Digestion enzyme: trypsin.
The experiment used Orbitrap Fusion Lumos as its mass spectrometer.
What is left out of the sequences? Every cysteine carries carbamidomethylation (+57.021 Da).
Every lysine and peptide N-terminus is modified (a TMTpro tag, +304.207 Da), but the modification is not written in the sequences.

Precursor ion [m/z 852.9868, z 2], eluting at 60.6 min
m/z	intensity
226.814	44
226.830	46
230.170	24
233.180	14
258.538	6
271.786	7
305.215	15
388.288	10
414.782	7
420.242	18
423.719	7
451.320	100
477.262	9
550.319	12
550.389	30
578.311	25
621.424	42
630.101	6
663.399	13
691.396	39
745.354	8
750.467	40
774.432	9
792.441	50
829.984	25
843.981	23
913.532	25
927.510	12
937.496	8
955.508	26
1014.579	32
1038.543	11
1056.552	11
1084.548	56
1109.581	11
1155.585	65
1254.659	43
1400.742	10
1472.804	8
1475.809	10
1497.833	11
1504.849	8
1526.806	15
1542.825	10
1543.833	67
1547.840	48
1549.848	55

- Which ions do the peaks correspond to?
  451.320 y1
1155.585 b8
1084.548 b7
792.441 b5
1254.659 b9
621.424 y3
750.467 y4
691.396 b4
1014.579 y6
550.389 y2
955.508 b6
913.532 y5
578.311 b3
843.981 parent-H2O^2
420.242 b1
305.215 cleaved tag
663.399 a4
550.319 a3
927.510 a6
1056.552 a7
477.262 b2
774.432 b5-H2O
937.496 b6-H2O

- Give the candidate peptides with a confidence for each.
  S(fo)GTLTYEAVK
Reliability: 0.90

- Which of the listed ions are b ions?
  b1, b2, b3, b4, b5, b6, b7, b8 and b9.

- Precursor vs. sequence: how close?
  Theory gives m/z 852.9868; the error is then 0.0 ppm.